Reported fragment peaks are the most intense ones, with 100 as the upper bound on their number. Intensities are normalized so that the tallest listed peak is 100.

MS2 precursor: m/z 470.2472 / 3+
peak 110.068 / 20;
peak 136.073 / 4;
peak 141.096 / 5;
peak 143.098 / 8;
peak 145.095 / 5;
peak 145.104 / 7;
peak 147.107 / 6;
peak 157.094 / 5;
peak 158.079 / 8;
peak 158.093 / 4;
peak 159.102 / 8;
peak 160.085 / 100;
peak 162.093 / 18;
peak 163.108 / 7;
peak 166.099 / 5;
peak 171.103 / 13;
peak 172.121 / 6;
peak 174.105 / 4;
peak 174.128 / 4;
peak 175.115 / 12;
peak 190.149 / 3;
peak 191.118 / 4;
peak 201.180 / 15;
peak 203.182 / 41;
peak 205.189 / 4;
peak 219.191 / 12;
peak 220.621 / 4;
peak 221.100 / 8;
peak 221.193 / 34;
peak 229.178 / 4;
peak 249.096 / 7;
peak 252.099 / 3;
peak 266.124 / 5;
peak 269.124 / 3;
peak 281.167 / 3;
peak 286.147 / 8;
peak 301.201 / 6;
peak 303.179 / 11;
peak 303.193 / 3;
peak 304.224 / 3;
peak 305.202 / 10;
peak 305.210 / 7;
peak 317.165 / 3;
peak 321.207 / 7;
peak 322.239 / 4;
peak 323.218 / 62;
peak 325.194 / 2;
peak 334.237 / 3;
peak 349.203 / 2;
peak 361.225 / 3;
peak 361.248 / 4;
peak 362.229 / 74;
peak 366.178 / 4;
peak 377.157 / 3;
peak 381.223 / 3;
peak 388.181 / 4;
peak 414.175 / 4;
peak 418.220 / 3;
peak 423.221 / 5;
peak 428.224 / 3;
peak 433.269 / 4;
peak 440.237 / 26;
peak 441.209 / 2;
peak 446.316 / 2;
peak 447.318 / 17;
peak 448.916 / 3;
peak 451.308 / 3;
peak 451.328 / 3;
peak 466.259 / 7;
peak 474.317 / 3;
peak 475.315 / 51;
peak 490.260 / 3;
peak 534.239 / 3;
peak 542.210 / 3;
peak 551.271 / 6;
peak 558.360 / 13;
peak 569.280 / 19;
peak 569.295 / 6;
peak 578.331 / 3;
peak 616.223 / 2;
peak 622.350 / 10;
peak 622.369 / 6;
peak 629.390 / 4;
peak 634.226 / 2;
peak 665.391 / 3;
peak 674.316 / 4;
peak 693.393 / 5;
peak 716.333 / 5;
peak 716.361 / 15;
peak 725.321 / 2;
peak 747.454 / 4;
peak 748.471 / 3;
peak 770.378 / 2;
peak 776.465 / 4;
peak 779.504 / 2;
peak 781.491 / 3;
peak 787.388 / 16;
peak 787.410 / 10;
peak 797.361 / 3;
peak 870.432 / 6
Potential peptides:
1) (itraq8)-GLM(ox)AFEHQR (99%)
Calculated monoisotopic mass: 1407.7236 Da; Explained intensity: 33%; Cleavages seen: 7 of 8; Protein match: Neutral alpha-glucosidase AB (Ganab, Q8BHN3); Position in protein: 174-182; Measured neutral mass: 1407.720 Da; Order taken from the database: Q8-R9
Peak labels: y1-NH3 158.093 | y3^2+ 220.621 | y2-NH3 286.147 | y2 303.179 | tag ion 305.210 | a1 334.237 | b1 362.229 | internal FEH 414.175 | y3 440.237 | a2 447.318 | prec-CH4SO^3+ 448.916 | b2 475.315 | y4-H2O 551.271 | b3-CH4SO 558.360 | y4 569.280 | b3 622.350 | b4-CH4SO 629.390 | b4 693.393 | y5 716.361 | b5-CH4SO 776.465 | y6 787.388

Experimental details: The sample under study is from Mus musculus. Sample details: material: cultured fibroblast cells; time: 24 h treatment; medium: DMEM with 10% fetal bovine serum; mixed in run: normal NIH-3T3 and Ras-transformed NIH-3T3 cells treated with vehicle (DMSO), geldanamycin, PU-H71 or pochoxime A. The protease used was trypsin. What were the spectra measured on? TripleTOF 5600.